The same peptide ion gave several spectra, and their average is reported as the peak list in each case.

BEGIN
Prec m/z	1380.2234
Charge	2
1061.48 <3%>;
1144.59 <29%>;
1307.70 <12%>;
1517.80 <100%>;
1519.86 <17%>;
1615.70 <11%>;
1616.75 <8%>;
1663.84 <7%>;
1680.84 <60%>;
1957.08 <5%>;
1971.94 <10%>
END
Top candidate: (tmt)-FQGGSPYIYPLYGLGELPQGFAR
Probability: 0.90
PTMs: a TMT 6/10/11-plex tag on the N-terminus
Chemical formula: C129[13C]4H192N29[15N]O34
Monoisotopic mass: 2758.4322 Da
Intensity explained: 94%
Assigned peaks: 1144.59 is y11 | 1307.70 is y12 | 1517.80 is y14 | 1680.84 is y15 | 1957.08 is y17 | 1615.70 is b12 | 1971.94 is b16 | 1663.84 is y15-NH3 | 1061.48 is b8-H2O | 1616.75 is b12 isotope

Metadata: The specimen is from Zea mays. The fragmentation method was CID. Fragments were measured at unit resolution, so match them within 0.5 m/z.